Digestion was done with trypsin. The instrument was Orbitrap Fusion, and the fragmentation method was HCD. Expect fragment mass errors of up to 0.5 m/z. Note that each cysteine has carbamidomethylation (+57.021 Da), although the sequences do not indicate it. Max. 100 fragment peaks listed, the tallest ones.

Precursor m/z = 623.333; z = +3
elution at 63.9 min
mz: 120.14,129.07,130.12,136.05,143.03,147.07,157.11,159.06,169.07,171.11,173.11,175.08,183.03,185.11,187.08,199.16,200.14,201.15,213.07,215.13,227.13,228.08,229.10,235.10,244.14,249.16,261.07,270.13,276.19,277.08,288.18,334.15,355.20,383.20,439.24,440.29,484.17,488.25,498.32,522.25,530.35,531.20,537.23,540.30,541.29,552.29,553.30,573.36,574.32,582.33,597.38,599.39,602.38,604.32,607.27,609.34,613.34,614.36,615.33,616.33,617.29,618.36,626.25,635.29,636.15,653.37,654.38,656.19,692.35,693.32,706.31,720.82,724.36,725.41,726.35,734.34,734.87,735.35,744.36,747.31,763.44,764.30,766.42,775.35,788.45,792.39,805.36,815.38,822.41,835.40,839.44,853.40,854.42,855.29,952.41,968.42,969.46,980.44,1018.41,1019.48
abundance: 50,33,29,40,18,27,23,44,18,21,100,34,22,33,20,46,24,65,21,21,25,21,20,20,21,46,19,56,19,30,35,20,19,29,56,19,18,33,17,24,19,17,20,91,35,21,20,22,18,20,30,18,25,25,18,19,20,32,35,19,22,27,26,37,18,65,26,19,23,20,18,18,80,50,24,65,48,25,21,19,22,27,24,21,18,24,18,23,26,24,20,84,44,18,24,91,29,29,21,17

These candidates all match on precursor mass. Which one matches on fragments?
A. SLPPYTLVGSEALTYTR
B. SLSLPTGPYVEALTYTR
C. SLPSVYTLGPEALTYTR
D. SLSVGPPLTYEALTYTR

B: SLSLPTGPYVEALTYTR.

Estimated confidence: 99%
Fragment annotation: a(2) 173.11, y(4) 540.30, y(7) 853.40, y(6) 724.36, b(2) 201.15, y(5) 653.37, y(13)^2 734.34, b(3)-H2O 270.13, y(3) 439.24, y(7) isotope 854.42, imm. Y 136.05, y(11)^2 635.29, y(4) isotope 541.29, b(3) 288.18, y(1) 175.08, b(4)-H2O 383.20, y(5) isotope 654.38, y(7)-H2O 835.40, y(4)-H2O 522.25, y(1)-H2O 157.11, y(2) 276.19, y(3) isotope 440.29, b(6) 599.39, b(5) 498.32